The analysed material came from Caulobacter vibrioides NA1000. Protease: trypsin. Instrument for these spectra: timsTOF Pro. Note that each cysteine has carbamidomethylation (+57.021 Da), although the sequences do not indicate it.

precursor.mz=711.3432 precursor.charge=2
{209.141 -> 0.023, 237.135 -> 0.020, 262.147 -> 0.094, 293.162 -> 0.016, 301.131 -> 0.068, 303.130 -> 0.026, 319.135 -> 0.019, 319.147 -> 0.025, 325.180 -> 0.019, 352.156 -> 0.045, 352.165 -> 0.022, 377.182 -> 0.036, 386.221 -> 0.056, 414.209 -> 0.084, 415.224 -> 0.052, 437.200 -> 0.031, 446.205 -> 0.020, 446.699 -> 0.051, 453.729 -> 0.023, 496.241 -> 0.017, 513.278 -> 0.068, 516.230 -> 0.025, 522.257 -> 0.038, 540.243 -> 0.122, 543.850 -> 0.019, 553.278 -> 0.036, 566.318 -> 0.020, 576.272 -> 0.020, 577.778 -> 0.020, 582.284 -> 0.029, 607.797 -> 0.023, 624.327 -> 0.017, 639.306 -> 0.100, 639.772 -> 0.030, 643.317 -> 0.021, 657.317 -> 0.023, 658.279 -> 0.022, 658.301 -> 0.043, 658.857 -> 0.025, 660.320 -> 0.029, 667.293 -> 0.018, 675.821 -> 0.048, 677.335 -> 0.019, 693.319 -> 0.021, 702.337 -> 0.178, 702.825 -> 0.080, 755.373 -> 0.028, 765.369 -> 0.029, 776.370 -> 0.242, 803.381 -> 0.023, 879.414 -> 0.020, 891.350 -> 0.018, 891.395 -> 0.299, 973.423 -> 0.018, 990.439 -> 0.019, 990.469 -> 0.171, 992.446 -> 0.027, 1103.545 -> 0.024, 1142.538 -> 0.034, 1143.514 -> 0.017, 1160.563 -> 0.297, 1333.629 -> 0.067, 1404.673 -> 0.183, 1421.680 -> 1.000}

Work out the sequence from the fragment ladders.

The neutral mass is 1420.672 Da for the 2+ precursor at m/z 711.3432.

y series, C-terminal end first, starting from the mass of water plus a proton (19.018):
y2 262.147: +243.129 = a mass that would fit D + K, or R + S
y3 377.182: +115.035 = D
y4 540.243: +163.061 = Y
y5 639.306: +99.063 = V
y6 776.370: +137.064 = H
y7 891.395: +115.025 = D
y8 990.469: +99.074 = V
y9 1103.545: +113.076 = L/I
y10 1160.563: +57.018 = G
End of the y ladder to MH+: 261.12 = a mass that would fit F + N

Partial sequence: <gap 261.12>GLVDHVYD<gap 243.129>. L stands for leucine or isoleucine, which have the same mass.

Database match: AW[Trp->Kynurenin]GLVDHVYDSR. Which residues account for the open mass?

261.12 = AW[Trp->Kynurenin] (calculated 261.111)
243.129 = SR (calculated 243.133)
The peptide's calculated mass is 1420.674 Da.

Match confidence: 90%
Peak annotations: 1421.680 precursor | 891.395 y7 | 1160.563 y10 | 776.370 y6 | 702.337 precursor-18^2 | 990.469 y8 | 540.243 y4 | 639.306 y5 | 262.147 y2 | 414.209 b4-18 | 702.825 precursor-17^2 | 513.278 b5-18 | 301.131 b3-18 | 1333.629 y11-17 | 675.821 y11^2 | 377.182 y3 | 1142.538 b10-18 | 437.200 y7-18^2 | 765.369 b7-18 | 1103.545 y9 | 209.141 internal HV-28 | 237.135 internal HV | 446.205 y7^2 | 319.135 b3 | 973.423 y8-17